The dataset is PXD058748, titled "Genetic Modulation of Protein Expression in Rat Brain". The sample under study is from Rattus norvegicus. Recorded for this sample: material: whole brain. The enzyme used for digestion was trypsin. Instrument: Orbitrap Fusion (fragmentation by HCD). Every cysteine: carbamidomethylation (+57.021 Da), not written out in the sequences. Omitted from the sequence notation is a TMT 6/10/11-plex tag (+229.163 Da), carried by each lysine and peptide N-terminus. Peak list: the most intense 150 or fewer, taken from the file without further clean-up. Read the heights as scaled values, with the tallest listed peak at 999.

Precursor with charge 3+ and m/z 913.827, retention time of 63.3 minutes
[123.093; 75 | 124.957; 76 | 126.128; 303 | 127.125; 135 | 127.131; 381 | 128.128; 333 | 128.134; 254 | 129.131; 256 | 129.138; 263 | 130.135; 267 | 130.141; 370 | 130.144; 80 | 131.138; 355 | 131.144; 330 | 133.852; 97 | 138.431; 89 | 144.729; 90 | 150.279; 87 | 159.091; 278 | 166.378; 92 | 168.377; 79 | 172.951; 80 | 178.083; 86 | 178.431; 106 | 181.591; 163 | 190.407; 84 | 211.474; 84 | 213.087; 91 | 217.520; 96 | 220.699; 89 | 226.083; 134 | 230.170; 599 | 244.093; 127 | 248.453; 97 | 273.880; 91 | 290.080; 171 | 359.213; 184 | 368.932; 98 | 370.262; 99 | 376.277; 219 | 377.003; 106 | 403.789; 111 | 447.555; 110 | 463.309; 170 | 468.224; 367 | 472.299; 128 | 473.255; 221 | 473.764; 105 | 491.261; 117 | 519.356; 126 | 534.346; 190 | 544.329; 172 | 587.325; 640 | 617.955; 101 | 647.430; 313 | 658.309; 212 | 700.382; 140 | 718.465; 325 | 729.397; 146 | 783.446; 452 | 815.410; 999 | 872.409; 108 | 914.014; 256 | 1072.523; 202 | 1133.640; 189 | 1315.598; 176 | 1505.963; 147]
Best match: LEDPVCENEILETLHAIASK - very strong, 99%
Modified residues: only the fixed ones | Formula: C114[13C]8H201N27[15N]2O39S | Monoisotopic mass: 2738.4566 Da | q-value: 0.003 | Observed mass: 2738.459 Da | Order not shown by the fragments: L1-E2, P4-V5, C6-E7, N8-E9, I10-H15
Fragment matches: 126.128 tag reporter; 127.125 tag reporter; 127.131 tag reporter; 128.128 tag reporter; 128.134 tag reporter; 129.131 tag reporter; 129.138 tag reporter; 130.135 tag reporter; 130.141 tag reporter; 130.144 tag reporter; 131.138 tag reporter; 131.144 tag reporter; 230.170 intact tag; 376.277 y1; 463.309 y2; 472.299 b2; 534.346 y3; 587.325 b3; 647.430 y4; 718.465 y5; 783.446 b5; 1072.523 b7; 1315.598 b9